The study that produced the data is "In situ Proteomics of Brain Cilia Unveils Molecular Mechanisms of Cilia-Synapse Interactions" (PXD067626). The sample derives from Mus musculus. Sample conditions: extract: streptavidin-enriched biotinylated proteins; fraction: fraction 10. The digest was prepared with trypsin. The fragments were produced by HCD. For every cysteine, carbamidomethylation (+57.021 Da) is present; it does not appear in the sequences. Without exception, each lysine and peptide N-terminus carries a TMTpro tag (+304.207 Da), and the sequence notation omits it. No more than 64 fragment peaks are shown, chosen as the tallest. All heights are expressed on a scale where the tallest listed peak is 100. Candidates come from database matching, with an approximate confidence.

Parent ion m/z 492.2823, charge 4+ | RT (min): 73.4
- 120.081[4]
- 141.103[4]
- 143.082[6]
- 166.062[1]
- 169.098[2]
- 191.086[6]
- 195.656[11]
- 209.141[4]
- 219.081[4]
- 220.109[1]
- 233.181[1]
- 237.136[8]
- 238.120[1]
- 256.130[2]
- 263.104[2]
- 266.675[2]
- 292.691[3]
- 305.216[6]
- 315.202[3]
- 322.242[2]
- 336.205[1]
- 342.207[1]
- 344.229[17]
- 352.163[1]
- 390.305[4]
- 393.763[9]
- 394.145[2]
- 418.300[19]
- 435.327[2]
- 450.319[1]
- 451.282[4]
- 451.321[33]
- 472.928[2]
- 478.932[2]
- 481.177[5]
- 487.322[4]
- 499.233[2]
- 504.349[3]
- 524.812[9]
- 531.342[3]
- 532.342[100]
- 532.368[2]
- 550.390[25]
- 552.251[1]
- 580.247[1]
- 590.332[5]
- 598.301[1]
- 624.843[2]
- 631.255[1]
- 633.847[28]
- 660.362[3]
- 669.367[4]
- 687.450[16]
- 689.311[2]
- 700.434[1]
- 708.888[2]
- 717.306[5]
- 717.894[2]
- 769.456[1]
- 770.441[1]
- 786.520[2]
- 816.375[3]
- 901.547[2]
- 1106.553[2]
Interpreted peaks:
451.321 → y1+
550.390 → y2+
687.450 → y3+
344.229 → y3++
786.520 → y4+
393.763 → y4++
901.547 → y5+
451.282 → y5++
524.812 → y6++
590.332 → y7++
633.847 → y8++
669.367 → y9++
717.894 → y10++
478.932 → y10+++
418.300 → b1+
532.342 → b2+
700.434 → b4+
624.843 → y8-H2O++
660.362 → y9-H2O++
708.888 → y10-H2O++
769.456 → b5-H2O+
770.441 → b5-NH3+
390.305 → a1+
504.349 → a2+
141.103 → int. PA-CO
169.098 → int. PA
191.086 → int. SM-CO
209.141 → int. VH-CO
219.081 → int. SM
237.136 → int. VH
238.120 → int. PAS-H2O
256.130 → int. PAS
263.104 → int. FD
336.205 → int. VHV
352.163 → int. DVH
394.145 → int. MFD
481.177 → int. SMFD
499.233 → int. FDVH
120.081 → immonium F
305.216 → whole tag
Best match: INPASMFDVHVK
Estimated confidence: 0.99
Formula: C77[13C]14H146N18[15N]4O23S
Monoisotopic mass: 1965.1003 Da
Mass error: -0.1 ppm
Intensity explained: 85%
Backbone bonds with an ion: 11 of 11
From protein: Glycogen phosphorylase, brain form (Pygb, Q8CI94)
Precursor neutral mass: 1965.100 Da
Order taken from the database: none